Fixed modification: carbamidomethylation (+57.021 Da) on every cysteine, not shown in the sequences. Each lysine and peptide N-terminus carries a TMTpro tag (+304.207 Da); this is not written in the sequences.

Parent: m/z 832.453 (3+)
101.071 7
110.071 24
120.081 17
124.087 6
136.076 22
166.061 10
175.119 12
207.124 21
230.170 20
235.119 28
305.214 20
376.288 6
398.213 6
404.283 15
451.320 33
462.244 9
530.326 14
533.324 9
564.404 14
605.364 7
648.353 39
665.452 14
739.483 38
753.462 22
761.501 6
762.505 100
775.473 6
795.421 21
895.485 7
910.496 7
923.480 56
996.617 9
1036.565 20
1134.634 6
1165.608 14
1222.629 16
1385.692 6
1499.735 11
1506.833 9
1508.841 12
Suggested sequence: VEDFQIEGYNPHPTIK
How sure: 99%
Other possibilities: none found
Elemental formula: C102[13C]14H177N23[15N]4O33
Explained intensity: 74%
Cleavages seen: 14 of 15
Protein: Thymidylate synthase (Tyms, P07607)
Taxon: Mus musculus
Measured neutral mass: 2494.337 Da
Peak annotations:
101.07	immonium Q
110.07	immonium H
120.08	immonium F
136.08	immonium Y
207.12	int. PH-CO
235.12	int. PH
305.21	tag ion
376.29	a1
404.28	b1
451.32	y1
533.32	b2
564.40	y2
648.35	b3
665.45	y3
762.51	y4
795.42	b4
895.49	a5
923.48	b5
996.62	y6
1036.57	b6
1165.61	b7
1222.63	b8
1385.69	b9
1499.74	b10

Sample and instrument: Sample species: Mus musculus. Conditions of this sample: material: hematopoietic progenitor cells; extract: total proteome; mixed genotypes: Csnk1a1 wild type, heterozygous floxed, haploinsufficient, E98V mutant; fraction: 28. Enzyme used for proteolysis: trypsin. The instrument in this experiment was Orbitrap Exploris 480; ions were fragmented by HCD.